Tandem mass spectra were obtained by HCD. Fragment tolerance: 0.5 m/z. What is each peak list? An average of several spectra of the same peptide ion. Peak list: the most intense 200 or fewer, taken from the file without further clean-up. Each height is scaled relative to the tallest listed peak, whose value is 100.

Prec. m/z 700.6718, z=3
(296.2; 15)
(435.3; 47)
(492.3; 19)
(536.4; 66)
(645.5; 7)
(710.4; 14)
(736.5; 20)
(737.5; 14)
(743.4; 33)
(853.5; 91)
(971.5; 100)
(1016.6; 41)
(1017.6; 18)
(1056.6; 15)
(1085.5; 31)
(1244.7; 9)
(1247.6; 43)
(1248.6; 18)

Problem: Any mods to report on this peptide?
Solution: Yes, list carbamidomethylation on C6.

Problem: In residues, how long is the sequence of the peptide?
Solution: 17 residues in total.

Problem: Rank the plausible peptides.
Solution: AHSWTC(+57.02)IDLYVFATPYR
Probability correct: 99%

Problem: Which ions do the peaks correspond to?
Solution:
y3	435.3
y4	536.4
y7	853.5
y8	1016.6
y10	1244.7
b3	296.2
b6	743.4
b8	971.5
b10	1247.6
y6-H2O	736.5
a9	1056.6
y8+i	1017.6
b10+i	1248.6

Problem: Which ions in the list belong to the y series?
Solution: y3, y4, y7, y8 and y10.

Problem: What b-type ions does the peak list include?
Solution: b3, b6, b8 and b10.

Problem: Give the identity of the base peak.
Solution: Ion: b8. m/z: 971.5. Corresponds to the first 8 residues (AHSWTCID), charge 1+.